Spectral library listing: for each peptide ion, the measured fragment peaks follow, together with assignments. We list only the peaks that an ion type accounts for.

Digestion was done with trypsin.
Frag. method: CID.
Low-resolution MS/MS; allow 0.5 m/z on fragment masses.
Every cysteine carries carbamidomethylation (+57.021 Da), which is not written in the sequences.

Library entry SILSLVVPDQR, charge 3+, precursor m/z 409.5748
175.10/208 y1
201.02/380 b2
258.17/9672 b5++ or y4++
303.06/438 y2
307.74/1191 y5++
356.86/9999 b7++
513.90/2112 y9++
515.19/8778 y4
516.15/2524 y4 M+1
613.34/2568 b6
712.39/2254 b7
Probability: 0.99

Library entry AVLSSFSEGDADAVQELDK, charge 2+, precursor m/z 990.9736
632.31/6781 y5
731.28/2486 y6
802.37/2988 y7
900.35/1656 y8-NH3
906.03/9999 y17++
917.39/2563 y8
946.41/1603 y18-H2O++
1086.27/1560 y10-NH3
1160.49/5015 y11
1179.33/4590 b12
1180.27/1614 b12 M+1
1289.73/2760 y12
1376.63/3175 y13
1477.76/2450 b15
1719.70/2041 b17
Probability: 0.99

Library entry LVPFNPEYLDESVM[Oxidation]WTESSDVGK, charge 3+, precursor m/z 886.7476
418.12/4059 y4
571.33/3787 b5
592.16/3347 y6
721.28/2984 y7
752.60/3129 b13++
797.62/3347 b7
804.42/6633 y8-H2O
822.42/2661 y8
850.10/5878 y15++
960.48/5819 b8
969.56/2642 b16++
1008.34/2732 y9
1073.52/6160 b9
1074.56/4229 b9 M+1
1155.45/2620 y10
1178.78/2579 b20++
1188.67/2384 b10
1223.70/9584 y21++
1228.37/9999 b21++
1317.53/3651 b11
1404.61/1935 b12
1503.60/2415 b13
1650.78/1997 b14
Probability: 0.98

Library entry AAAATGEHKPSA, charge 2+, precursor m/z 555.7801
177.02/476 y2
214.11/395 b3
274.01/885 y3
386.14/427 b5
402.17/2225 y4
443.21/397 b6
475.66/1695 y10-H2O++
546.78/9999 p-H2O++
572.26/370 b7
709.27/1562 b8
725.33/2170 y7
726.28/581 y7 M+1
826.40/1659 y8
837.40/2991 b9
838.43/1766 b9 M+1
880.33/385 y9-NH3
Probability: 0.99

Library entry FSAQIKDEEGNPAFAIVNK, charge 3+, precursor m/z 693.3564
360.13/900 y3
430.40/9999 y8++
473.26/1280 y4
487.24/909 y9++
544.23/2196 y5 or b10-H2O++
547.23/1663 b5
610.29/6140 b11++
675.21/9668 b6
766.46/1917 y14++
803.55/2065 b15++
859.54/7706 y8
860.55/5052 y8 M+1
887.19/1031 y16++
1048.47/1300 b9
1219.55/1968 b11
1220.53/1602 b11 M+1
Probability: 0.99

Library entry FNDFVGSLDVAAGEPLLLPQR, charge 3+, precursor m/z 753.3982
312.11/6040 b5++
400.19/8483 y3
418.76/9916 y7++
513.24/9328 y4
514.23/2426 y4 M+1
547.66/1785 b10++ or y10++
583.27/5316 b11++ or y11++
623.27/4634 b5
624.21/1321 b5 M+1
626.40/3080 y5
647.36/1904 b13++
680.22/1358 b6
712.02/3442 b14++
767.30/1354 b7
817.03/2952 b16++
836.46/9991 y7
837.46/5305 y7 M+1
852.44/2483 a8
868.04/3095 y17++
873.60/9999 b17++
880.36/3188 b8
881.37/1484 b8 M+1
930.15/6753 b18++
1022.47/2656 y9
1094.50/1436 b10
1236.55/1392 b12
1422.67/4208 b14
Probability: 0.99